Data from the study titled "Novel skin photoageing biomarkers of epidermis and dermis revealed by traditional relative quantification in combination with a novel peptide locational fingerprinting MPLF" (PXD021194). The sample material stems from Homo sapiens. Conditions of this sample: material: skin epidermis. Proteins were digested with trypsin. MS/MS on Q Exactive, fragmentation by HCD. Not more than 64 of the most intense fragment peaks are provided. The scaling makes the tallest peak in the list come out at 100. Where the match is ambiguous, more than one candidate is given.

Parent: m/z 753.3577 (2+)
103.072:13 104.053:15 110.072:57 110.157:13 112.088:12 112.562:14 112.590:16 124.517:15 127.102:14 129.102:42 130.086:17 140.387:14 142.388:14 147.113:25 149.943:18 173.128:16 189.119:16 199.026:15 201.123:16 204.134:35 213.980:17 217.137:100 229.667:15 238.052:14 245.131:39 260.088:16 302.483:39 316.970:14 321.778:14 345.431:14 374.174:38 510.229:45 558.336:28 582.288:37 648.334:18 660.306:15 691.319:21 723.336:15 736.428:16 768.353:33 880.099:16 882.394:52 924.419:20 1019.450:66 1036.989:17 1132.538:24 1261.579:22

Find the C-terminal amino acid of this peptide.
K = lysine.

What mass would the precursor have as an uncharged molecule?
1504.701 Da = 2 × (m/z − 1.00728).

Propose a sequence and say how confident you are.
MIELHNGEYSQGK (0.99)

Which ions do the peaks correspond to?
a2 = 217.137 | y9 = 1019.450 | immonium H = 110.072 | y8 = 882.394 | y9^2+ = 510.229 | y1-H2O = 129.102 | b2 = 245.131 | b3 = 374.174 | y5 = 582.288 | y2 = 204.134 | y7 = 768.353 | y1 = 147.113 | y10 = 1132.538 | y11 = 1261.579 | b8 = 924.419 | y1-NH3 = 130.086 | immonium M = 104.053

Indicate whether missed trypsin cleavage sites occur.
Count: 0.

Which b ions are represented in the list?
b2, b3 and b8.